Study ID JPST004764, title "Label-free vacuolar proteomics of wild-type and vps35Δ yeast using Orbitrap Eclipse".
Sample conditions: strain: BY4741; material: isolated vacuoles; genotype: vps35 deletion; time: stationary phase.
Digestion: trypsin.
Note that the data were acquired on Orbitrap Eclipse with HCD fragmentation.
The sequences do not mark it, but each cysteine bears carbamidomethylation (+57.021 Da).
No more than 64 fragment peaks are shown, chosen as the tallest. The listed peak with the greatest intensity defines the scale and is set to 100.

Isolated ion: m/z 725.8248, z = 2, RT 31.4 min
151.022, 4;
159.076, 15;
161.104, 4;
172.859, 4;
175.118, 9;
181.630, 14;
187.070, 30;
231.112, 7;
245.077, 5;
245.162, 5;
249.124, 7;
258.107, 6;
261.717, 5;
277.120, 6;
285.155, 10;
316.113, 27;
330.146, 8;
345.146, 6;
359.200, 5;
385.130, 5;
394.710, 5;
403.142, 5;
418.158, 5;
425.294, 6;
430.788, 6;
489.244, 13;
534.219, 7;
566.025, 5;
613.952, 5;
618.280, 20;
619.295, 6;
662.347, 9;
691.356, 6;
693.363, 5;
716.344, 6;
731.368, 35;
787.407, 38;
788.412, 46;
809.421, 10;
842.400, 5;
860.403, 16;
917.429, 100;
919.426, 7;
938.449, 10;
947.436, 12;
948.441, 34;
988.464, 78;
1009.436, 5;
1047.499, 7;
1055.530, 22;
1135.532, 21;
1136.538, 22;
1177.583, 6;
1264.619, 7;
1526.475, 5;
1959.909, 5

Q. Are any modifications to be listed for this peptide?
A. No.

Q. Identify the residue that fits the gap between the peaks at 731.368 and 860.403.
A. The peaks are 129.035 apart, matching glutamate (E) with residue mass 129.043.

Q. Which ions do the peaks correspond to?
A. [(159.076, "a2"), (175.118, "y1"), (187.070, "b2"), (258.107, "internal AGE"), (316.113, "b3"), (489.244, "y4"), (534.219, "b5"), (618.280, "y5"), (731.368, "y6"), (842.400, "y7-H2O"), (860.403, "y7"), (917.429, "y8"), (988.464, "y9"), (1135.532, "y10"), (1136.538, "y10 iso1")]

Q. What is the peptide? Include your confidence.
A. GEEFAGELENAER (prob. 99%)
Apparently also in the isolation window: GTDEVCPPSFPSR (2+, m/z 724.83): y3 359.200, b4 403.142, y7 787.407, y8 947.436